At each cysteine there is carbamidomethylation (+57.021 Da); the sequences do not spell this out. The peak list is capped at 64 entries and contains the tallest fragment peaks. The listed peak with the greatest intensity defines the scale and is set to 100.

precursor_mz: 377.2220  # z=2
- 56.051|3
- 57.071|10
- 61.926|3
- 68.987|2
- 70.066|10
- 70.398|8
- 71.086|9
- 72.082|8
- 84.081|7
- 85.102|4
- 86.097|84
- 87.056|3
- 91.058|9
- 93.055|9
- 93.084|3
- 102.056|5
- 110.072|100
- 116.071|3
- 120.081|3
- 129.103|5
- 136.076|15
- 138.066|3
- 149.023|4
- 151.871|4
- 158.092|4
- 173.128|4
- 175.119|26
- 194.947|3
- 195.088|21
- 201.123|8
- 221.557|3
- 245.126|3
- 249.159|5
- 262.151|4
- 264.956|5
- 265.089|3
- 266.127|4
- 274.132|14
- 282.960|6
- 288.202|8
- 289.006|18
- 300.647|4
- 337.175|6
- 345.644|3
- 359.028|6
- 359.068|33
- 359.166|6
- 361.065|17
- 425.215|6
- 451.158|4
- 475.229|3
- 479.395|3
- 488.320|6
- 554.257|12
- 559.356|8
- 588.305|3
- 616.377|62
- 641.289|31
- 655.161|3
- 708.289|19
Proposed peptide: HGAILSR
Estimated probability: 0.65
Runners-up: another sequence or form 0.35
Neutral mass: 752.429 Da
Annotation: {"175.119": "y1", "262.151": "y2", "488.320": "y4", "559.356": "y5", "616.377": "y6", "195.088": "b2", "266.127": "b3", "158.092": "y1-NH3", "245.126": "y2-NH3", "173.128": "internal LS-CO", "201.123": "internal LS", "86.097": "imm L/I", "110.072": "imm H"}

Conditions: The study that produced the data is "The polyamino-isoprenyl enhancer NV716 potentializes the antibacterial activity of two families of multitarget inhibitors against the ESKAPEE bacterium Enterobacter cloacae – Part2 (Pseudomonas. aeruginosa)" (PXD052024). The sample material stems from Pseudomonas aeruginosa BWHPSA046. The sample: strain: PAO1; material: total cell lysate; extract: streptavidin enrichment of desthiobiotin-clicked proteins. The enzyme used for digestion was trypsin. MS used: Q Exactive Plus. Where isotope peaks gave a fragment's charge, it was converted to its singly charged m/z.